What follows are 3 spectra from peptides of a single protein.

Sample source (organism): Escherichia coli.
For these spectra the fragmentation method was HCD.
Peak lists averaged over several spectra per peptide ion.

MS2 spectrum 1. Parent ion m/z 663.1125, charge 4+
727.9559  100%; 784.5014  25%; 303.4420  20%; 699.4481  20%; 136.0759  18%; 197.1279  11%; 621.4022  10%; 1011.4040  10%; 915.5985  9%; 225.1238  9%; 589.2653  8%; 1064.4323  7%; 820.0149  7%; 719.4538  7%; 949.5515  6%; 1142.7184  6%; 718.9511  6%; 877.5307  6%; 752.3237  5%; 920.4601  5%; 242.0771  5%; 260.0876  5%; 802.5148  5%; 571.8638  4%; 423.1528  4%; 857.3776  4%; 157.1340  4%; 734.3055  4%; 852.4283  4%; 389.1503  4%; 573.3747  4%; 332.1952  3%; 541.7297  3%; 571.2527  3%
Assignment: GPM(+15.99)SSLYGSDALGGVVNIITKKIGQK - 99%
Identified fragments: 332.1952 -> y3; 573.3747 -> y5; 802.5148 -> y7; 915.5985 -> y8; 1142.7184 -> y10; 571.8638 -> y10(2+); 621.4022 -> y11(2+); 699.4481 -> y13(2+); 727.9559 -> y14(2+); 784.5014 -> y15(2+); 820.0149 -> y16(2+); 877.5307 -> y17(2+); 949.5515 -> y19(2+); 389.1503 -> b4; 589.2653 -> b6; 752.3237 -> b7; 1011.4040 -> b10; 718.9511 -> y14-H2O(2+); 719.4538 -> y14-NH3(2+); 571.2527 -> b6-H2O; 734.3055 -> b7-H2O; 1064.4323 -> b11-H2O; 242.0771 -> internal GSD-H2O; 260.0876 -> internal GSD; 423.1528 -> internal YGSD; 136.0759 -> imm(Y)

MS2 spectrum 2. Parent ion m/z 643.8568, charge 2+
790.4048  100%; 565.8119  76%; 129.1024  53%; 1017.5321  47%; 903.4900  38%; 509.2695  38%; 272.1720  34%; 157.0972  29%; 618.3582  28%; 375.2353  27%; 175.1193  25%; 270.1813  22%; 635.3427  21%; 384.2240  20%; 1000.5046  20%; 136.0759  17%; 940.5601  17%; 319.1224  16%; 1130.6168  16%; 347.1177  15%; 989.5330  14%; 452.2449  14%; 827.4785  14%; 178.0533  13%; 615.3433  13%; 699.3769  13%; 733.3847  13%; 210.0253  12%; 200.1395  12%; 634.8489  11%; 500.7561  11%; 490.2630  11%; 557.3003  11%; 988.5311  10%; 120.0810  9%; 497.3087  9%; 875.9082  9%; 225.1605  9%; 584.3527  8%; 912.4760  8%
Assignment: GVLNLGDKDLSR - 99%
Identified fragments: 175.1193 -> y1; 375.2353 -> y3; 490.2630 -> y4; 618.3582 -> y5; 733.3847 -> y6; 790.4048 -> y7; 903.4900 -> y8; 452.2449 -> y8(2+); 1017.5321 -> y9; 509.2695 -> y9(2+); 1130.6168 -> y10; 565.8119 -> y10(2+); 615.3433 -> y11(2+); 157.0972 -> b2; 270.1813 -> b3; 384.2240 -> b4; 497.3087 -> b5; 912.4760 -> b9; 1000.5046 -> y9-NH3; 500.7561 -> y9-NH3(2+); 557.3003 -> y10-NH3(2+); 129.1024 -> a2; 634.8489 -> prec-H2O(2+); 635.3427 -> prec-NH3(2+)

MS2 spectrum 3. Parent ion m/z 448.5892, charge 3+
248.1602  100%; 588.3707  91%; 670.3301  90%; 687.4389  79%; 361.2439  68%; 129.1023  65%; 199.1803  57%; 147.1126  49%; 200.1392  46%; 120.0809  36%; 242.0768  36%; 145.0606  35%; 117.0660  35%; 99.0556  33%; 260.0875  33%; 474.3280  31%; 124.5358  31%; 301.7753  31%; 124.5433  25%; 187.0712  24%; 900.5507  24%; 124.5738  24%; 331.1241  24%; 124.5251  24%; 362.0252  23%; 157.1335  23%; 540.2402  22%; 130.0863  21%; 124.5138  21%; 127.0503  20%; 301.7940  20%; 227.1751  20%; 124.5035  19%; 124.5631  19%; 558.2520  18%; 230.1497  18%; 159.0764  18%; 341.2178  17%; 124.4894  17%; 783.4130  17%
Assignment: GSDALGGVVNIITK - 99%
Identified fragments: 147.1126 -> y1; 248.1602 -> y2; 361.2439 -> y3; 474.3280 -> y4; 588.3707 -> y5; 687.4389 -> y6; 900.5507 -> y9; 145.0606 -> b2; 260.0875 -> b3; 331.1241 -> b4; 558.2520 -> b7; 129.1023 -> y1-H2O; 130.0863 -> y1-NH3; 230.1497 -> y2-H2O; 127.0503 -> b2-H2O; 242.0768 -> b3-H2O; 540.2402 -> b7-H2O; 117.0660 -> a2; 159.0764 -> internal DA-CO; 187.0712 -> internal DA; 199.1803 -> internal II-CO; 227.1751 -> internal II; 341.2178 -> internal NII

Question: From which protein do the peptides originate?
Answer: Colicin I receptor (cirA, P17315).

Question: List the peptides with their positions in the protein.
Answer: GPMSSLYGSDALGGVVNIITKKIGQK (138-163), GSDALGGVVNIITK (145-158), GVLNLGDKDLSR (632-643).

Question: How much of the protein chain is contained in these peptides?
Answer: The coverage comes to 38 of 663 residues, or 6%.